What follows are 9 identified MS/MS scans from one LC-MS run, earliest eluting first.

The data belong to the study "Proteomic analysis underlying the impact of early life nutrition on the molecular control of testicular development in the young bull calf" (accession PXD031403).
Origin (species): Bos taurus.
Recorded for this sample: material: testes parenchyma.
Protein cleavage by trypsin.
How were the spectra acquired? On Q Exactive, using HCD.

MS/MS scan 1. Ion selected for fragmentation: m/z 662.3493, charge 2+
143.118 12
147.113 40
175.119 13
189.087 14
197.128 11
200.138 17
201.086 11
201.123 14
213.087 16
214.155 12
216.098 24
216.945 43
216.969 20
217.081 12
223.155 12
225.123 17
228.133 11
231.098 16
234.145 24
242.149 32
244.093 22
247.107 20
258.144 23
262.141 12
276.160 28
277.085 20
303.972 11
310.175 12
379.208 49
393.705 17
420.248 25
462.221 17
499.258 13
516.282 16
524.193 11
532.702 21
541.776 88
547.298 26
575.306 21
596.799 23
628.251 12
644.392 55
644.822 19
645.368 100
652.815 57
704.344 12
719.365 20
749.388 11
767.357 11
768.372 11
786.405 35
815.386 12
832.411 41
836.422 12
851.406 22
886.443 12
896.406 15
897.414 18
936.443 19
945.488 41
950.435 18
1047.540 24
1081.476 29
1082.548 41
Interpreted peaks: 147.113 y1 +K; 462.221 y4 +GEE; 575.306 y5 +L; 704.344 y6 +E; 832.411 y7 +Q; 945.488 y8 +I; 1082.548 y9 +H; 541.776 y9^2; 242.149 b2 +LQ; 379.208 b3 +H; 749.388 b6 +IQE; 258.144 y2-H2O; 815.386 y7-NH3; 596.799 y10-H2O^2; 225.123 b2-NH3; 214.155 a2
Suggested sequence: LQHIQELGEEK
Chance of being right: 99%
PTMs: none
Theoretical neutral mass: 1322.6830 Da
Bond coverage: 7 of 10
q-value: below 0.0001
Protein match: Golgin A4 (GOLGA4, A0A3Q1N365)
Residues whose order the peaks leave open: L1-Q2, G8-E10

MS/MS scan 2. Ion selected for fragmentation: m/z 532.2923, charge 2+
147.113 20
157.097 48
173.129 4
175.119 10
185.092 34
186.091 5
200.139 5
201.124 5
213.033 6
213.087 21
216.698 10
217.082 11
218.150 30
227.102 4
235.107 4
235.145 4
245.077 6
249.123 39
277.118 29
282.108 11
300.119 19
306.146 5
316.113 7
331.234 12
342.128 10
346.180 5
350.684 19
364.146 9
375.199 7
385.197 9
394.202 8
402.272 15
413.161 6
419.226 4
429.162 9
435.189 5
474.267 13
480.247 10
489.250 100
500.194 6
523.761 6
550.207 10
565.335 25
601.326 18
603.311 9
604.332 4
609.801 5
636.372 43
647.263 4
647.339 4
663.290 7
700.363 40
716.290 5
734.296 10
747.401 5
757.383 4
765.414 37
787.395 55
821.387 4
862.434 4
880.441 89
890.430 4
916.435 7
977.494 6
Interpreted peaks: 147.113 y1 +K; 601.326 y5; 201.124 b2 +LS; 346.180 b3-H2O; 173.129 a2
Suggested sequence: LSYVPQTQK
Chance of being right: 90%
PTMs: none
Theoretical neutral mass: 1062.5710 Da
Bond coverage: 3 of 8
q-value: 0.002
Protein match: Synaptopodin-2 (SYNPO2, A0AAA9SG98)
Residues whose order the peaks leave open: L1-S2, Y3-V4, P5-Q8
Probable co-eluting peptide: SPDEAYAIAK [z=2] - 185.092 b2; 218.150 y2; 300.119 b3; 331.234 y3; 402.272 y4; 429.162 b4; 565.335 y5; 636.372 y6; 734.296 b7; 765.414 y7; 880.441 y8; 977.494 y9

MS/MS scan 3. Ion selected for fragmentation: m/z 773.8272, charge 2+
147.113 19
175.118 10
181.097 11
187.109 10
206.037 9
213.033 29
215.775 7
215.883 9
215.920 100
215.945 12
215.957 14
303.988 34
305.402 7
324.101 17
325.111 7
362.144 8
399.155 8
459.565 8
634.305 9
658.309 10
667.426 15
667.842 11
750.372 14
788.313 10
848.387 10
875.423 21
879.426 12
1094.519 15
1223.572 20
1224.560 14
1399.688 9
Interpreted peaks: 147.113 y1 +K; 750.372 y6; 879.426 y7 +E; 1094.519 y9 +SQ; 1223.572 y10 +E; 324.101 b2 +YC[Carbamidomethyl]
Suggested sequence: YC[Carbamidomethyl]ESQEFQNDVK
Chance of being right: 90%
PTMs: carbamidomethylation on C2
Theoretical neutral mass: 1545.6406 Da
Bond coverage: 5 of 11
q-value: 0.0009
Protein match: non-specific serine/threonine protein kinase (VRK2, F1N6T1)
Residues whose order the peaks leave open: Y1-C2, S4-Q5, F7-V11

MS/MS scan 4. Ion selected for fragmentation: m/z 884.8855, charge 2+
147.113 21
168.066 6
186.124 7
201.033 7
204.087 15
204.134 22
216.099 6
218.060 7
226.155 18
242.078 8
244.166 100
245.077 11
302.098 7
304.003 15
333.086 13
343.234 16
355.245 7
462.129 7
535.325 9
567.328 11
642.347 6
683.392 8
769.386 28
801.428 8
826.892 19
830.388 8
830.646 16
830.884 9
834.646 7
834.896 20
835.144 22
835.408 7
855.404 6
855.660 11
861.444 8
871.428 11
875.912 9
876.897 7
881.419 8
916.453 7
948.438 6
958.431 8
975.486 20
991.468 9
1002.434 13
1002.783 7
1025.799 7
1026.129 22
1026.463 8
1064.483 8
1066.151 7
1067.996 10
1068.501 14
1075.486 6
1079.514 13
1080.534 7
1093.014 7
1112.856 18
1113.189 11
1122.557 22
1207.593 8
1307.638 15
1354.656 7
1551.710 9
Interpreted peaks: 147.113 y1 +K; 244.166 y2 +P; 343.234 y3 +V; 861.444 y7; 975.486 y8 +N; 1122.557 y9 +F; 1307.638 y11 +GQ; 1551.710 y13 +DE; 218.060 b2 +GC[Carbamidomethyl]; 333.086 b3 +D; 462.129 b4 +E; 226.155 y2-H2O; 302.098 int(DEG)
Suggested sequence: GC[Carbamidomethyl]DEGQFNEQNFVPK
Chance of being right: 99%
PTMs: carbamidomethylation on C2
Theoretical neutral mass: 1767.7522 Da
Bond coverage: 9 of 14
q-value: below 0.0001
Protein match: 3-oxoacyl-[acyl-carrier-protein] synthase, mitochondrial (OXSM, Q0VCA7)
Residues whose order the peaks leave open: G1-C2, G5-Q6, E9-F12

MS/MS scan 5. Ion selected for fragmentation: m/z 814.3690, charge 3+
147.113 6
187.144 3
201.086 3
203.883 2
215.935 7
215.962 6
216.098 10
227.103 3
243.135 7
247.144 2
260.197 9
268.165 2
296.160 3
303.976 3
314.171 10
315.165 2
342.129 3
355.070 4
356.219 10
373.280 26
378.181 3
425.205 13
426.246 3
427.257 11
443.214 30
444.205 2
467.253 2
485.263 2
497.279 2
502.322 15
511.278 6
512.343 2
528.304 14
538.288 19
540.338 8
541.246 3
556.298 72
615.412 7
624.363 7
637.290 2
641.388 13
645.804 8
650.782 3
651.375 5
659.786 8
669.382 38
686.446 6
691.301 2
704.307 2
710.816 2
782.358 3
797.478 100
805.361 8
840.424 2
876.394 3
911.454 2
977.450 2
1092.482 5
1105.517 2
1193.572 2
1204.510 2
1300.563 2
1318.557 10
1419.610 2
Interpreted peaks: 147.113 y1 +K; 378.181 y3 +C[Carbamidomethyl]A; 541.246 y4 +Y; 704.307 y5 +Y; 805.361 y6 +T; 876.394 y7 +A; 977.450 y8 +T; 1318.557 y11 +PED; 659.786 y11^2; 1419.610 y12 +T; 216.098 b2 +SQ; 315.165 b3 +V; 1300.563 y11-H2O; 650.782 y11-H2O^2; 1105.517 b11-H2O
Suggested sequence: SQVSLSM[Oxidation]SSVTPEDTATYYC[Carbamidomethyl]AK
Chance of being right: 90%
PTMs: oxidation on M7 and carbamidomethylation on C20
Theoretical neutral mass: 2440.0774 Da
Bond coverage: 11 of 21
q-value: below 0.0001
Protein match: Ig heavy chain variable region (A0A6B9SDR8)
Residues whose order the peaks leave open: S1-Q2, S4-V10, P12-D14, C20-A21

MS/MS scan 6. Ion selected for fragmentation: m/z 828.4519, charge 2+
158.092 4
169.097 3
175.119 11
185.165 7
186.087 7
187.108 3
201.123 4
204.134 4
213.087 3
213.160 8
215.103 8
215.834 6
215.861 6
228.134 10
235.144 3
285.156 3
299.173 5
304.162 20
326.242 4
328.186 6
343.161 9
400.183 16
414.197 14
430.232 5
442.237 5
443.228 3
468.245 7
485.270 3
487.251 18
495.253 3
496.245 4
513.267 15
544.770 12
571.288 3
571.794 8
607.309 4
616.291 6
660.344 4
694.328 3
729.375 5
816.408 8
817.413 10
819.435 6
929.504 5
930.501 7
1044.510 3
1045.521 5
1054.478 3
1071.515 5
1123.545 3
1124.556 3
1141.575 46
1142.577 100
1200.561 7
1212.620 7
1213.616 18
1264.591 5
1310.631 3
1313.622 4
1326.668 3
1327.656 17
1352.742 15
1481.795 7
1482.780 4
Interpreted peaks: 175.119 y1 +R; 304.162 y2 +E; 660.344 y5 +RAE; 544.770 y9^2; 213.160 b2 +LV; 326.242 b3 +I; 1352.742 b12; 1481.795 b13 +E; 158.092 y1-NH3; 443.228 y7-NH3^2; 1071.515 y9-NH3; 1313.622 y11-NH3; 185.165 a2
Suggested sequence: LVILEGELERAEER
Chance of being right: 90%
PTMs: none
Theoretical neutral mass: 1654.8890 Da
Bond coverage: 6 of 13
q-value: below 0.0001
Protein match: Tropomyosin alpha-4 chain (TPM4, A6QR15)
Residues whose order the peaks leave open: L1-V2, L4-E5, G6-E9, R10-E12
Probable co-eluting peptide: VDINAPDLSLEGPEGK [z=2] - 204.134 y2; 215.103 b2; 328.186 b3; 430.232 y4; 487.251 y5; 513.267 b5; 616.291 y6; 729.375 y7; 816.408 y8; 1141.575 y11

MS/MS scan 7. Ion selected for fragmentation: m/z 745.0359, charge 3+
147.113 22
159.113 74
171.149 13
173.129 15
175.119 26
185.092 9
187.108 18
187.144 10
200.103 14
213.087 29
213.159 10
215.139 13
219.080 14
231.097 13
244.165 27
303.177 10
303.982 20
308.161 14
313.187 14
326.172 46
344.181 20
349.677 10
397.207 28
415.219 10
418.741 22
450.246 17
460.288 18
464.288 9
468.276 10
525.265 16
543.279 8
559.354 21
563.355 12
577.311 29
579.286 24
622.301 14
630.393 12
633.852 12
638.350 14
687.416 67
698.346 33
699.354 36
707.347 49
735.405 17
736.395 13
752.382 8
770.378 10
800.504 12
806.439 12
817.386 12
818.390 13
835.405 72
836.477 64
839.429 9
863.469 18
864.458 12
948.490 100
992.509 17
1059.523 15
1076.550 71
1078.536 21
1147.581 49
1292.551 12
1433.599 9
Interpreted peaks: 175.119 y1 +R; 460.288 y4 +LTA; 559.354 y5 +V; 630.393 y6 +A; 687.416 y7 +G; 800.504 y8 +L; 770.378 b7; 1433.599 b13; 752.382 b7-H2O
Suggested sequence: STIPHAYATTDC[Carbamidomethyl]DLGAVLTAR
Chance of being right: 90%
PTMs: carbamidomethylation on C12
Theoretical neutral mass: 2232.0845 Da
Bond coverage: 7 of 20
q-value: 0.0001
Protein match: Pyruvate dehydrogenase protein X component (PDHX, P22439)
Residues whose order the peaks leave open: S1-Y7, A8-D13, L18-A20
Probable co-eluting peptide: ETLAQLQQEFQR [z=2] - 231.097 b2; 303.177 y2; 344.181 b3; 415.219 b4; 450.246 y3; 543.279 b5; 579.286 y4; 707.347 y5; 835.405 y6; 948.490 y7; 1076.550 y8; 1147.581 y9

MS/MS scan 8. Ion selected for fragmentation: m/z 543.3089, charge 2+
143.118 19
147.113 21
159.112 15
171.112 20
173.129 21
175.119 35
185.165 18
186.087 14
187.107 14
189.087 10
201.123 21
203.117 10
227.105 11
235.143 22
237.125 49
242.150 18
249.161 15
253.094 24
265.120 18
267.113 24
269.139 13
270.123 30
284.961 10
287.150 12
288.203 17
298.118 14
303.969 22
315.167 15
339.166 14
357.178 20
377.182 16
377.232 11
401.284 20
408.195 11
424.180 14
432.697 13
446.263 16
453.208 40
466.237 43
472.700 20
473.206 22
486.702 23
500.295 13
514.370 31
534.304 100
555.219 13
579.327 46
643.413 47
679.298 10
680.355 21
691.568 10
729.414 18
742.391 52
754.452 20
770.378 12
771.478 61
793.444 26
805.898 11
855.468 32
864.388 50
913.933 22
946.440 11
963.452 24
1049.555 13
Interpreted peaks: 175.119 y1 +R; 288.203 y2 +L; 401.284 y3 +L; 514.370 y4 +L; 643.413 y5 +E; 771.478 y6 +Q; 754.452 y6-NH3; 377.232 y6-H2O^2; 298.118 b2-NH3; 555.219 b4-NH3; 287.150 a2; 534.304 parent-H2O^2
Suggested sequence: QWQELLLR
Chance of being right: 99%
PTMs: none
Theoretical neutral mass: 1084.6029 Da
Bond coverage: 6 of 7
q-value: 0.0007
Protein match: FERM domain-containing protein 8 (FRMD8, A5PK03)
Residues whose order the peaks leave open: Q1-W2

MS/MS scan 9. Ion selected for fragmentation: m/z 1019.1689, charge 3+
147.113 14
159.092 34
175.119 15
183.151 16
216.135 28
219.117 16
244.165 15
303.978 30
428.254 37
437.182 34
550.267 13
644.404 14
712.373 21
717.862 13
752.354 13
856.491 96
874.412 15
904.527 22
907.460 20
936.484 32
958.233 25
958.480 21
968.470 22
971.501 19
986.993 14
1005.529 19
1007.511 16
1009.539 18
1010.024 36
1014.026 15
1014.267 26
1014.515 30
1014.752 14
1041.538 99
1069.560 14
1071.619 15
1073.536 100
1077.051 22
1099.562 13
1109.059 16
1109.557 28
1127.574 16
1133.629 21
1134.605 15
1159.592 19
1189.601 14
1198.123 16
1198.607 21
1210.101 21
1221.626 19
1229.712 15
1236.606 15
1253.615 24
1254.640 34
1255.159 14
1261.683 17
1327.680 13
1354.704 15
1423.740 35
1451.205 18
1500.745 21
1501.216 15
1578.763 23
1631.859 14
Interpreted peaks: 175.119 y1 +R; 904.527 y7; 968.470 y16^2; 1073.536 y18^2 +PL; 1109.059 y19^2 +A; 1159.592 y20^2 +T; 1210.101 y21^2 +T; 1253.615 y22^2 +S; 437.182 b3 +SYW; 550.267 b4 +L; 1041.538 y18-CH4SO^2; 1077.051 y19-CH4SO^2; 1127.574 y20-CH4SO^2; 1221.626 y22-CH4SO^2; 159.092 imm(W); 1109.557 y19^2 13C
Suggested sequence: SYWLSTTAPLPM[Oxidation]M[Oxidation]PVAEEDIRPYISR
Chance of being right: 90%
PTMs: oxidation on M12 and oxidation on M13
Theoretical neutral mass: 3054.4831 Da
Bond coverage: 9 of 25
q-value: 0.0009
Protein match: Collagen alpha-2(IV) chain (COL4A2, Q7SIB3)
Residues whose order the peaks leave open: S1-W3, P9-L10, P11-D19, I20-S25